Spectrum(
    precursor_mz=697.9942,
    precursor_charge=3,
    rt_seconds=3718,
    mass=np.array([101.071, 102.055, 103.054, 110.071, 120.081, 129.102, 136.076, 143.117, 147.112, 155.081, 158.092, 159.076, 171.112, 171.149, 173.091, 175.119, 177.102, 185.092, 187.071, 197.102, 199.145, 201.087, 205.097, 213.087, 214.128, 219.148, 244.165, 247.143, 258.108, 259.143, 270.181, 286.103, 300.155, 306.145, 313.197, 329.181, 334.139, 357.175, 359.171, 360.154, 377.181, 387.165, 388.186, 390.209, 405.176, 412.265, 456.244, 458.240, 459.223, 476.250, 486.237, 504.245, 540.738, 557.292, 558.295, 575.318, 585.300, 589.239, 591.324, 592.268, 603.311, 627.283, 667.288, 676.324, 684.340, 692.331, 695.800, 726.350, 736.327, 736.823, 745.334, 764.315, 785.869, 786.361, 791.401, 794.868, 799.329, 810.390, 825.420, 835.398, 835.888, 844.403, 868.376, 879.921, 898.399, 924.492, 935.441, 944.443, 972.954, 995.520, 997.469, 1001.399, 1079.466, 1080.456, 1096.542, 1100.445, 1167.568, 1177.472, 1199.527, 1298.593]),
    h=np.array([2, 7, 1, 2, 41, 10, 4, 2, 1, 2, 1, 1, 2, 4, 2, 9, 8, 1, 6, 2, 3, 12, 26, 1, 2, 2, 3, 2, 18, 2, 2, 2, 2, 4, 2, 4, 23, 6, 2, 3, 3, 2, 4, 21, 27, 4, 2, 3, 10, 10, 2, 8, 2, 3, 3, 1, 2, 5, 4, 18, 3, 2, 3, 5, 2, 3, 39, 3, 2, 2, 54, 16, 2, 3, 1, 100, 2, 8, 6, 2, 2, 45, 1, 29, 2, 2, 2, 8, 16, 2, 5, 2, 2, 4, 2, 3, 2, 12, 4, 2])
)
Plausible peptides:
* FGEAVVVGRPGSGDGDSDQSR [very high]
PTMs: none | Source protein: Voltage-dependent R-type calcium channel subunit alpha-1E (Cacna1e, Q61290) | Position in protein: 4-24 | Organism: Mus musculus | Precursor neutral mass: 2090.961 Da
Peaks accounted for:
ion	m/z
immonium Q	101.071
immonium E	102.055
immonium F	120.081
int. AV-CO	143.117
int. PG	155.081
y1-NH3	158.092
int. GE-CO	159.076
int. AV	171.112
int. VV-CO	171.149
int. EA-CO	173.091
y1	175.119
a2	177.102
int. GE	187.071
int. VV	199.145
int. EA	201.087
b2	205.097
int. GR	214.128
int. GEA	258.108
int. AVV	270.181
int. EAV	300.155
a3	306.145
int. VGR	313.197
b3	334.139
int. GEAV	357.175
a4	377.181
b4-H2O	387.165
y3	390.209
b4	405.176
int. VVGR	412.265
a5	476.250
b5-H2O	486.237
b5	504.245
a6	575.318
b6-H2O	585.300
y12²⁺	589.239
y5	592.268
b6	603.311
y13²⁺	667.288
b15-H2O²⁺	684.340
y14²⁺	695.800
y15-H2O²⁺	736.327
y15-NH3²⁺	736.823
y15²⁺	745.334
y7	764.315
y16-NH3²⁺	786.361
y16²⁺	794.868
y17-H2O²⁺	835.398
y17-NH3²⁺	835.888
y17²⁺	844.403
y18²⁺	879.921
y19-H2O²⁺	935.441
y19²⁺	944.443
y20²⁺	972.954
y12	1177.472

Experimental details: The biological material was derived from Mus musculus. Conditions of this sample: genotype: wild type; material: forebrain; extract: integral membrane fraction (carbonate-extracted); time: adult. Digestion protease: trypsin.